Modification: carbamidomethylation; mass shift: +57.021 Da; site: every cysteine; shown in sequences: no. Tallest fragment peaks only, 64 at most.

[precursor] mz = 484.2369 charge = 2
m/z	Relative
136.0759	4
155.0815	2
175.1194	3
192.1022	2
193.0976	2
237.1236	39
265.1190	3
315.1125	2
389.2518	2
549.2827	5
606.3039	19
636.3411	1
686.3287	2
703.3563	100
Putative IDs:
* TYPGCTIR (confidence 0.99)
Modified residues: only the fixed ones
Monoisotopic mass: 966.4593 Da
Share of listed intensity explained: 97%
Backbone bonds with an ion: 5 of 7
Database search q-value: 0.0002
From protein: SUMO-activating enzyme subunit (LOC113497701, A0A7E5VY37)
Location: 171-178
Peaks accounted for: immonium Y at 136.08, internal PG at 155.08, y1 at 175.12, a2 at 237.12, b2 at 265.12, internal PGC at 315.11, y3 at 389.25, y4 at 549.28, y5 at 606.30, y6-17 at 686.33, y6 at 703.36

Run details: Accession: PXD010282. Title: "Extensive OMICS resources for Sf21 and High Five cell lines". The study's record names Spodoptera frugiperda and Trichoplusia ni. Sample conditions: strain: High Five; material: cells; extract: tryptic peptides, high pH reversed-phase prefractionated; method: MaxQuant Andromeda peak list, HCD FTMS. Enzymatic digestion was performed using trypsin. Fragment peaks have been charge-reduced to 1+ wherever their charge could be determined.